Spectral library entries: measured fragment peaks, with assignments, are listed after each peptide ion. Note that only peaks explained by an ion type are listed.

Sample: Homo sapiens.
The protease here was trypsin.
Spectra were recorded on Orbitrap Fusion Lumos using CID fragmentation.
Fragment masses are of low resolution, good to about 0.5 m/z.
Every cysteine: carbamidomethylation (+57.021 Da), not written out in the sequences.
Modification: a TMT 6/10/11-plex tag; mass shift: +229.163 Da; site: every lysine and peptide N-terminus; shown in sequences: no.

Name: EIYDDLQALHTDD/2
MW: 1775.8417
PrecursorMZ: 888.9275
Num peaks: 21
359.3 6 b1
469.2 22 y4-H2O
472.4 7 b2
487.3 27 y4
582.3 10 y5-H2O
600.4 9 y5
671.3 9 y6
714.4 45 b10++
750.4 33 b4
756.0 7 b11-H2O++
765.0 43 b11++
822.5 55 b12++
865.5 44 b5
880.1 91 parent-H2O++
912.6 12 y8
978.6 16 b6
1027.5 10 y9
1106.6 22 b7
1177.7 49 b8
1290.8 100 b9
1418.9 9 y12
Assignment confidence: near certain, 99%

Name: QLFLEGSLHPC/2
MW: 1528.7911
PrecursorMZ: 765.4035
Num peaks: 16
276.2 35 y2
618.5 12 b3
628.0 67 b9++
670.5 14 y6
731.6 12 b4
756.6 19 parent-H2O++
860.7 19 b5
917.7 7 b6
986.7 11 b7-H2O
1004.7 34 b7
1059.6 7 y9
1099.8 41 b8-H2O
1117.8 68 b8
1118.7 7 b8 isotope
1226.8 15 a9
1254.8 100 b9
Assignment confidence: near certain, 99%

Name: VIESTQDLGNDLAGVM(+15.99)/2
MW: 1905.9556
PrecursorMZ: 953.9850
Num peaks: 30
322.1 13 y3
329.3 4 b1
393.2 14 y4
442.4 9 b2
571.4 10 b3
658.4 8 b4
735.4 5 y7
759.5 10 b5
792.5 47 y8
887.6 17 b6
905.6 11 y9
945.2 9 parent-H2O++
1002.6 19 b7
1020.5 13 y10
1115.6 93 b8
1116.8 5 b8 isotope
1148.6 8 y11
1172.7 7 b9
1249.7 5 y12
1286.8 16 b10
1336.7 7 y13
1401.8 18 b11
1465.6 5 y14
1514.9 45 b12
1567.9 4 b13-H2O
1578.8 6 y15
1585.9 100 b13
1587.0 7 b13 isotope
1642.9 13 b14
1742.0 12 b15
Assignment confidence: near certain, 99%